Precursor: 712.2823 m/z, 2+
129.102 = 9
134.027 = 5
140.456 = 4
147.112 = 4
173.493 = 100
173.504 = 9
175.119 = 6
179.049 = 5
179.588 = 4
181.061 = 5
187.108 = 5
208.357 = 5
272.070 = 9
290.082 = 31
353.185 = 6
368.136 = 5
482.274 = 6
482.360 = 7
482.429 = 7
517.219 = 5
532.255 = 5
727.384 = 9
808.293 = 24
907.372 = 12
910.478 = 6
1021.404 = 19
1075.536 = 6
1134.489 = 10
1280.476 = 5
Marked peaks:
m/z 175.119: y1 +R
m/z 532.255: y4 +NEN
m/z 808.293: y6 +C[Carboxymethyl]D
m/z 1021.404: y8 +NV
m/z 1134.489: y9 +L
m/z 290.082: b2 +C[Carboxymethyl]Q
m/z 272.070: b2-18
m/z 134.027: a1
Putative peptide: C[Carboxymethyl]QLNVC[Carboxymethyl]DNENR (99%)
Modified residues: carboxymethylation on C1 and carboxymethylation on C6 | Formula: C53H86N18O24S2 | Calculated monoisotopic mass: 1422.5504 Da | Precursor mass error: -0.2 ppm | Bond coverage: 5 of 10 | Source protein: Ankyrin repeat domain-containing protein 26 (ANKRD26, Q9UPS8) | Location: 104-114 | Protein's organism: Homo sapiens

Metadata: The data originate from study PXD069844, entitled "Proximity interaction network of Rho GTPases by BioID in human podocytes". The specimen is from Homo sapiens. Recorded for this sample: material: immortalized podocytes, streptavidin pulldown; treatment: BioID bait Cdc42; genotype: wild type. The digest was prepared with trypsin. Mass spectrometer used: Orbitrap Fusion.